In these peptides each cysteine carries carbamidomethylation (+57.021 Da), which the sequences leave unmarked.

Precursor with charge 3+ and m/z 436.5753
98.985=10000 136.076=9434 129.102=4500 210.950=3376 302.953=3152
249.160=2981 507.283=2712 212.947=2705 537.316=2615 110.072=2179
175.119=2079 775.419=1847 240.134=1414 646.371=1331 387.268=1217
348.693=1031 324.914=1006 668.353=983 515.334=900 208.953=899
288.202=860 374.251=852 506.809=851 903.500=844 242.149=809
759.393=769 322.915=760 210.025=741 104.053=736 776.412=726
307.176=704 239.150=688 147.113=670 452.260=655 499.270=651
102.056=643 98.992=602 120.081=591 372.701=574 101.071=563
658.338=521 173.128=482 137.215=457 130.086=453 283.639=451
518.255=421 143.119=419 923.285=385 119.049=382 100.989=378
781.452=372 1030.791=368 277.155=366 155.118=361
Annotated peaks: 101.071 imm. Q, 102.056 imm. E, 104.053 imm. M, 136.076 imm. Y, 175.119 y1, 249.160 a2, 277.155 b2, 288.202 y2, 387.268 y3, 452.260 y7++, 507.283 y8-H2O++, 515.334 y4, 646.371 y5, 775.419 y6, 903.500 y7
Call: YLQKEMQVIR
Est. probability: 99%
Other contenders: none in contention
Calculated monoisotopic mass: 1306.7067 Da
Explained intensity: 36%
Source protein: Schlafen family member 11 (SLFN11, Q7Z7L1)
Location: 740-749
Order taken from the database: Y1-L2

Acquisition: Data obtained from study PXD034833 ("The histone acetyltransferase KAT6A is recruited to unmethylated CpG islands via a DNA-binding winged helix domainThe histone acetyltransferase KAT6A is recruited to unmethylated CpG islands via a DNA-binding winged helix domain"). Taxonomy: Homo sapiens. Sample details: strain: HEK293; material: cells; extract: FLAG immunoprecipitation. Enzyme: trypsin. The instrument in this experiment was Q Exactive HF; ions were fragmented by HCD.